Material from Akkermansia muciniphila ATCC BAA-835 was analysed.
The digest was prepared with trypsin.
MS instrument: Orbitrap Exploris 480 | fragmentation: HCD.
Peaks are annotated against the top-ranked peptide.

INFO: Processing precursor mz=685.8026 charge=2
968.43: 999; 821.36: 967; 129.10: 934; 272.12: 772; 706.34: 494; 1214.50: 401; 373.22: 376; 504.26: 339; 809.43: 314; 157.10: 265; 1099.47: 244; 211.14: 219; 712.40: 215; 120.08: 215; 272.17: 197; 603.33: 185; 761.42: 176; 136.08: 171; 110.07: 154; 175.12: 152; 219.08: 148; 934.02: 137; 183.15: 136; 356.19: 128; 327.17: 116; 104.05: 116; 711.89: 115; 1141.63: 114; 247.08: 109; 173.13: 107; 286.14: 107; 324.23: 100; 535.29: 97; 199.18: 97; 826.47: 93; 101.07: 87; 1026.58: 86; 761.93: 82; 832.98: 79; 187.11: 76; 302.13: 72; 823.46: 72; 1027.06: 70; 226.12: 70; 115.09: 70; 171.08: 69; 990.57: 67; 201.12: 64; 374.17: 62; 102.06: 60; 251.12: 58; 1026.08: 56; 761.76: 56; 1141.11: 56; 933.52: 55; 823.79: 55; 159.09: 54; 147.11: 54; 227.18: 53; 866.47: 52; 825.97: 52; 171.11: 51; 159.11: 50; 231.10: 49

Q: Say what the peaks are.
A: 968.43 = y8, 821.36 = y7, 129.10 = a2, 272.12 = b3, 706.34 = y6, 1214.50 = y10, 373.22 = y3, 504.26 = y4, 157.10 = b2, 1099.47 = y9, 120.08 = imm F, 603.33 = y5, 175.12 = y1, 219.08 = internal-DM-CO, 356.19 = y3-NH3, 104.05 = imm M, 247.08 = internal-DM

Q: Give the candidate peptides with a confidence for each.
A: GVDMFDCVMPTR
Match probability: 0.99

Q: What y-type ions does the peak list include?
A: y1, y3, y4, y5, y6, y7, y8, y9 and y10.